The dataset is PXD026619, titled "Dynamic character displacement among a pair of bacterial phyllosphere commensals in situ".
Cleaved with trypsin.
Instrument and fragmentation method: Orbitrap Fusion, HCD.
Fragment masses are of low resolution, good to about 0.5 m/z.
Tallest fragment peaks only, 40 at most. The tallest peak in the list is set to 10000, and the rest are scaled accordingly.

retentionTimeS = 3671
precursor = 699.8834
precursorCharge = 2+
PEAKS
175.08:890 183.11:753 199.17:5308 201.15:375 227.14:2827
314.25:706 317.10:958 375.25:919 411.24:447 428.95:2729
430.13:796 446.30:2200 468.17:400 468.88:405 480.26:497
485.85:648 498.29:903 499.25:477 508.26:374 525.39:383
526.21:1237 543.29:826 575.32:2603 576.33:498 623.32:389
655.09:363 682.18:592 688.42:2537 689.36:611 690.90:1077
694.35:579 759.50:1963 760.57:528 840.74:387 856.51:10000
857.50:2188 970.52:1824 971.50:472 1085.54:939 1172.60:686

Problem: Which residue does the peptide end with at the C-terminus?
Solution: Arginine (R)

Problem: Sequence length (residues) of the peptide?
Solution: It has 13 residues.

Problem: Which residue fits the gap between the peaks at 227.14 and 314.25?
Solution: The two peaks differ by 87.11; this matches serine (S), residue mass 87.03.

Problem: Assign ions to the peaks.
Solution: 856.51 -> y8, 199.17 -> a2, 227.14 -> b2, 428.95 -> y8(2+), 575.32 -> y5, 688.42 -> y6, 446.30 -> y4, 857.50 -> y8+i, 759.50 -> y7, 970.52 -> y9, 526.21 -> b5-NH3, 690.90 -> precursor-H2O(2+), 1085.54 -> y10, 375.25 -> y3, 175.08 -> y1, 543.29 -> b5, 314.25 -> b3, 1172.60 -> y11, 485.85 -> y9(2+), 689.36 -> y6+i, 694.35 -> b7-NH3, 760.57 -> y7+i, 576.33 -> y5+i, 971.50 -> y9+i, 411.24 -> b4-H2O, 623.32 -> b6-NH3, 525.39 -> b5-H2O

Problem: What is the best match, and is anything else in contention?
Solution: LLSDNPALEASIR [high, 99%]

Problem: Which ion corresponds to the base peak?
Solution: The peak at m/z 856.51 is y8: the last 8 residues (PALEASIR), charge 1+.

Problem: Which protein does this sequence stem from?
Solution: Phosphoenolpyruvate carboxylase (ppc, A0ABX1UNA7, Sphingomonas sanguinis), residues 834 to 846.

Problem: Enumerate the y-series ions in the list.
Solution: y1, y3, y4, y5, y6, y7, y8, y9, y10 and y11.